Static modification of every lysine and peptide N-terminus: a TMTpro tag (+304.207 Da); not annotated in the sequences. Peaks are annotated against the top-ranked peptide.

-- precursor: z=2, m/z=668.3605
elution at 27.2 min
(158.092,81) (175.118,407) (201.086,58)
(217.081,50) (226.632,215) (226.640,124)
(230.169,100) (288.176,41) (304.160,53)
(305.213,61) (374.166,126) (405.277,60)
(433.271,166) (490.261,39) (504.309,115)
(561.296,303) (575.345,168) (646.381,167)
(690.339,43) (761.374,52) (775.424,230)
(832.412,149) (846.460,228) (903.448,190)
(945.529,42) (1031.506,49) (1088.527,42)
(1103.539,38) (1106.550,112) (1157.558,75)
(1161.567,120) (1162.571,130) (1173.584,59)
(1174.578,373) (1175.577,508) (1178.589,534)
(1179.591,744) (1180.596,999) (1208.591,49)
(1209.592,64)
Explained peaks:
m/z 175.118: y1 +R
m/z 304.160: y2 +E
m/z 490.261: y4 +VS
m/z 561.296: y5 +A
m/z 690.339: y6 +E
m/z 761.374: y7 +A
m/z 832.412: y8 +A
m/z 903.448: y9 +A
m/z 433.271: b1 +Q
m/z 504.309: b2 +A
m/z 575.345: b3 +A
m/z 646.381: b4 +A
m/z 775.424: b5 +E
m/z 846.460: b6 +A
m/z 945.529: b7 +V
m/z 158.092: y1-NH3
m/z 374.166: y3-NH3
m/z 405.277: a1
m/z 305.213: tag ion
ID: QAAAEAVSER
ID confidence: 99%
Close rivals: none
Cleavages seen: 9 of 9; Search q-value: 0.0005; Taxon: Mus musculus; Residues whose order the peaks leave open: none

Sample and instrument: Source species: Mus musculus. Recorded for this sample: run type: fraction series; material: soleus muscle; fraction: 30. The digesting enzyme was trypsin. Acquired on Orbitrap Exploris 480 with HCD.